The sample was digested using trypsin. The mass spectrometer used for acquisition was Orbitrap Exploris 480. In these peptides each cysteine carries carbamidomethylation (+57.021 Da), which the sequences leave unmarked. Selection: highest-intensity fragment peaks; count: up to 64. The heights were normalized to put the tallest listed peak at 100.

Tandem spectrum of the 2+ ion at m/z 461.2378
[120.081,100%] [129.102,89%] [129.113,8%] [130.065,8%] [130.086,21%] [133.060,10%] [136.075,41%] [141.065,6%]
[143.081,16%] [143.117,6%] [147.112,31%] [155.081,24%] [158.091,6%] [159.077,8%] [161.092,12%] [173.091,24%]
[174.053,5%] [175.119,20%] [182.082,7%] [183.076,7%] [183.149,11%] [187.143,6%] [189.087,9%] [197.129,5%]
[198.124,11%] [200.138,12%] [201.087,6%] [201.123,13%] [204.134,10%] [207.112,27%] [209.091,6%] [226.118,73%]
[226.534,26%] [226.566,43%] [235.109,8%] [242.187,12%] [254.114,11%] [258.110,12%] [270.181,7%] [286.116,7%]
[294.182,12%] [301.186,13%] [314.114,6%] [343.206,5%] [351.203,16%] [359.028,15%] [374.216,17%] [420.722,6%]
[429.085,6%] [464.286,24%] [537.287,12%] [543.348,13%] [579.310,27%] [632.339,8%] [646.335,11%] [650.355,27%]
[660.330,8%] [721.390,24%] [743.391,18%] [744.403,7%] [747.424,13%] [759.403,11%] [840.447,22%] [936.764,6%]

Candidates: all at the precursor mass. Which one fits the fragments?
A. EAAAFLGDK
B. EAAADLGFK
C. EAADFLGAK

Answer B: EAAADLGFK.

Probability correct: 99%
Peak identities:
120.081: imm. F
129.102: y1-H2O+
147.112: y1+
579.310: y5+
650.355: y6+
464.286: y4+
721.390: y7+
173.091: a2+
130.086: y1-NH3+
351.203: y3+
294.182: y2+
258.110: AAD internal
254.114: b3-H2O+
632.339: y6-H2O+
183.076: b2-H2O+
201.087: b2+